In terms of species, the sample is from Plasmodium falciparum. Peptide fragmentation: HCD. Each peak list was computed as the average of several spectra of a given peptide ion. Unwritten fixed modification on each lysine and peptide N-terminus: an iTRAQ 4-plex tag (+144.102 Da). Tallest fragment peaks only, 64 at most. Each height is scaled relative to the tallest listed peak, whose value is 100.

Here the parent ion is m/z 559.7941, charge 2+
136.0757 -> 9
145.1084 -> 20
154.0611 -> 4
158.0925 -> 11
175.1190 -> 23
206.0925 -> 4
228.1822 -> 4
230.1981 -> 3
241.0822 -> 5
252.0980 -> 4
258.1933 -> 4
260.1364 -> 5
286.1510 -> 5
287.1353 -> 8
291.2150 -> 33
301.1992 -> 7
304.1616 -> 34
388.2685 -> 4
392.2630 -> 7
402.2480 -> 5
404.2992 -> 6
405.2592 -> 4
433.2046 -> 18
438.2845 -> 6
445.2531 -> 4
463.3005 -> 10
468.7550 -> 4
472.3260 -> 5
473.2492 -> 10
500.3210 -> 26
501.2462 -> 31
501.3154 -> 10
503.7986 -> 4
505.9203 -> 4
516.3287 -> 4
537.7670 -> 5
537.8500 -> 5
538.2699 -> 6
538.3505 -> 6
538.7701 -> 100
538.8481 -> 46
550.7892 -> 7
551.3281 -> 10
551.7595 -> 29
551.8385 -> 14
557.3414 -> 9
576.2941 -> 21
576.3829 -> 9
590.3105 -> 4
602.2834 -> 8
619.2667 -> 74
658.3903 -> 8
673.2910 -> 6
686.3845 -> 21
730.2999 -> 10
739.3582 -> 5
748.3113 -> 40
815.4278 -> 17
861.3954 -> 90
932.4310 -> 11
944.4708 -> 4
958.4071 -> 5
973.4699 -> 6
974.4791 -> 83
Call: LLEGEEER
Probability correct: 99%
PTMs: only the fixed ones; Elemental formula: C44[13C]3H79N12[15N]O18; Calculated monoisotopic mass: 1117.5737 Da; Bond coverage: 7 of 7
Marked peaks:
145.1084: tag ion
158.0925: y_1-NH3
175.1190: y_1
230.1981: a_1
258.1933: b_1
286.1510: y_2-H2O
287.1353: y_2-NH3
304.1616: y_2
433.2046: y_3
472.3260: a_3
500.3210: b_3
501.3154: b_3 isotope
550.7892: prec-H2O++
557.3414: b_4
619.2667: y_5
658.3903: a_5
686.3845: b_5
730.2999: y_6-H2O
748.3113: y_6
815.4278: b_6
861.3954: y_7
944.4708: b_7